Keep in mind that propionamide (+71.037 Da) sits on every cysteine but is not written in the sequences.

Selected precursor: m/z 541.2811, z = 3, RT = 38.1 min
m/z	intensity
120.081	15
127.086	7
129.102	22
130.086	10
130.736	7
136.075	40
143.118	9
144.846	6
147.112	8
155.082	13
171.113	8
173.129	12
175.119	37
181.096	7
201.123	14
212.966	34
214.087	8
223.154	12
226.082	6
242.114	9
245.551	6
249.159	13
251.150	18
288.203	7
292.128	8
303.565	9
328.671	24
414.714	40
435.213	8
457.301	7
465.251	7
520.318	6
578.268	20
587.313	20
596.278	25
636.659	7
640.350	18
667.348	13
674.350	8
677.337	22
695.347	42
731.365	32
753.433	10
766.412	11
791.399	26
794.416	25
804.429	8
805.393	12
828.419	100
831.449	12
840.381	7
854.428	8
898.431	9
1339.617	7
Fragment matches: 175.119 -> y1 +R, 587.313 -> y5, 674.350 -> y6 +S, 731.365 -> y7 +G, 828.419 -> y8 +P, 414.714 -> y8^2, 251.150 -> b2 +HL, 596.278 -> b7, 695.347 -> b8 +V, 794.416 -> b9 +V, 328.671 -> y6-H2O^2, 578.268 -> b7-H2O, 677.337 -> b8-H2O, 223.154 -> a2, 667.348 -> a8, 127.086 -> internal PG-CO, 143.118 -> internal LG-CO, 155.082 -> internal PG, 171.113 -> internal LG, 173.129 -> internal SL-CO, 201.123 -> internal SL, 242.114 -> internal PGS
Possible sequences:
1) HLGGSGSVVPGSPSLDR (confident)
Modified residues: none
Molecular formula: C68H112N22O24
Monoisotopic mass: 1620.8220 Da
Precursor error: -0.3 ppm
Explained intensity: 58%
Protein match: Tensin-1 (TNS1, Q9GLM4)
Observed mass: 1620.821 Da
Order taken from the database: H1-L2, G3-S7, P13-D16

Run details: Sample source (organism): Bos taurus. Conditions of this sample: strain: German Holstein; material: kidney cortex and medulla; medium: total mixed ration, 15% crude protein. Proteolytic enzyme: trypsin. Acquired on Q Exactive HF.